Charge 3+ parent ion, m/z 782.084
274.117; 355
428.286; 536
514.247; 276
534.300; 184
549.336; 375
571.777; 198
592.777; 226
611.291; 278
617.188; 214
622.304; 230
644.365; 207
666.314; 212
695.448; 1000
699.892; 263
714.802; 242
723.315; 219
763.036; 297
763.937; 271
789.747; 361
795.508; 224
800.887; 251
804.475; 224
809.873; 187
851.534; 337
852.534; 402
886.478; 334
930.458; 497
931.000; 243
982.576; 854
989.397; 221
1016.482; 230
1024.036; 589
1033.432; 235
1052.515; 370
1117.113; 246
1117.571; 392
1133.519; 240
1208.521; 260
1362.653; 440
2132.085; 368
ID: IVSWSQAGVEPSVMGVGPIPAIK and a sodium ion in place of a proton (+21.982 Da), position not fixed by the fragments
Chance of being right: 0.40
Precursor neutral mass: 2343.230 Da
Peak identities: 428.286 = y4; 695.448 = y7; 851.534 = y9; 982.576 = y10; 886.478 = y18++; 2132.085 = y21; 1362.653 = b13

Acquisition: Organism of origin: Mus musculus. The sample: material: sperm from caudal epididymis; time: 8 weeks old; multiplexed genotypes: Tmem232 knockout and wild type. Enzyme: trypsin. Note that the instrument was timsTOF Pro. Fragment m/z values are singly charged equivalents where a charge could be assigned, and as recorded otherwise.